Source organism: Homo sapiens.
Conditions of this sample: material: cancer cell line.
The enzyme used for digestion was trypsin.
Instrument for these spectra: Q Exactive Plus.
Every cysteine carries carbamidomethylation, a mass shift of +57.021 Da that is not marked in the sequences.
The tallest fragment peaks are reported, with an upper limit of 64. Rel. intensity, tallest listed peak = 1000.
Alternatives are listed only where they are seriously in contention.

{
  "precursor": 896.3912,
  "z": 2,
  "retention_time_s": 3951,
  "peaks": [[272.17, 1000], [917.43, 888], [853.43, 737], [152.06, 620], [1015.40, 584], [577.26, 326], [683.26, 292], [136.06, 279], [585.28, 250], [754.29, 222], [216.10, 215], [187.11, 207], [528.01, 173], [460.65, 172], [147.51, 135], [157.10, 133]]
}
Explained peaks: 272.17 is y2, 683.26 is y5, 754.29 is y6, 1015.40 is y9, 577.26 is b5, 585.28 is y5-H3PO4, 917.43 is y9-H3PO4, 187.11 is a2, 157.10 is internal-VG, 216.10 is internal-TN
Suggested sequence: DVTNFTVGGFAPM[Oxidation]S[Phospho]PR, probability 0.90
Modifications: oxidation on M13 and phosphorylation on S14 | Precursor mass error: -1.1 ppm | Share of listed intensity explained: 66% | Backbone bonds with an ion: 5 of 15 | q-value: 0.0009 | Taxon: Homo sapiens | Order not shown by the fragments: D1-F5, T6-V7, G8-F10, P12-S14, P15-R16